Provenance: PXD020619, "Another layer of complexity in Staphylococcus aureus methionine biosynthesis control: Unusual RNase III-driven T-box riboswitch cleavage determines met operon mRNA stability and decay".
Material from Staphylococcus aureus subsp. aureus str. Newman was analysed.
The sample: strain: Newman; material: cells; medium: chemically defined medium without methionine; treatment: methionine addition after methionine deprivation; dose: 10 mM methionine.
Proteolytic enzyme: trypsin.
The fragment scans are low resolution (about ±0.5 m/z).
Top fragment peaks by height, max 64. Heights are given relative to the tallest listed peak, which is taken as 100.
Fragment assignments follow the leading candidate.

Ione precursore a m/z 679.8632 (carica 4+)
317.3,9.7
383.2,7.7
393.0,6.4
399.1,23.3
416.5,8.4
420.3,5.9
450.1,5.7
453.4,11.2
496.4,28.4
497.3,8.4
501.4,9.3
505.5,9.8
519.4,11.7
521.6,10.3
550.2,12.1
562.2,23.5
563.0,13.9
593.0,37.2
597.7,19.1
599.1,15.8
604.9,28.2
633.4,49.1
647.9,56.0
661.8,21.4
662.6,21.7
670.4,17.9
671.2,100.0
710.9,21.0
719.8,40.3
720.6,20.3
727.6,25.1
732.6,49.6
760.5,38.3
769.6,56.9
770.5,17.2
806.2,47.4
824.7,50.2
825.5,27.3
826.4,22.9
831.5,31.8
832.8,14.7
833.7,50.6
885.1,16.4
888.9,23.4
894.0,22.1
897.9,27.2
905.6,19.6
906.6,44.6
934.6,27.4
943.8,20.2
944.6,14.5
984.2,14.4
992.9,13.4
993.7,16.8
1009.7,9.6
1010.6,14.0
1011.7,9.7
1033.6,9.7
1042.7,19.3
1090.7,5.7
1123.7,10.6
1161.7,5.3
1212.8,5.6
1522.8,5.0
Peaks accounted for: 317.3 [y6++], 383.2 [y4], 416.5 [y8++], 420.3 [b4-H2O], 496.4 [y5], 497.3 [y5 isotope], 519.4 [b5-H2O], 599.1 [y16+++], 633.4 [y6], 662.6 [b18+++], 719.8 [y13++], 727.6 [y20+++], 732.6 [y7], 760.5 [y21+++ or y14-H2O++], 769.6 [y14++], 806.2 [y22+++], 824.7 [y15-H2O++ or b8], 831.5 [y8], 833.7 [y15++], 885.1 [b16-H2O++], 894.0 [b16++], 897.9 [y16++], 905.6 [b9-H2O], 934.6 [b17-H2O++], 943.8 [b17++], 984.2 [b18-H2O++], 1033.6 [b10-H2O or b19-H2O++], 1042.7 [b19++], 1090.7 [y20++], 1161.7 [b11-H2O], 1522.8 [b14]
Proposed sequence: EGDK(+8.01)VTGEVQQVEDK(+8.01)QVVVHINGGK(+8.01) - 0.99
Formula: C96[13C]18H190N28[15N]6O41
Mass error: -0.6 ppm
Explained intensity: 52%
Cleavages seen: 13 of 24
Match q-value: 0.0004
Protein match: Small ribosomal subunit protein bS1 (rpsA, Q99U14)
Organism: Staphylococcus aureus
Observed mass: 2715.424 Da
Residues the ladder does not order: E1-D3, K4-V5, T6-V9, E13-D14, K15-Q16, N22-K25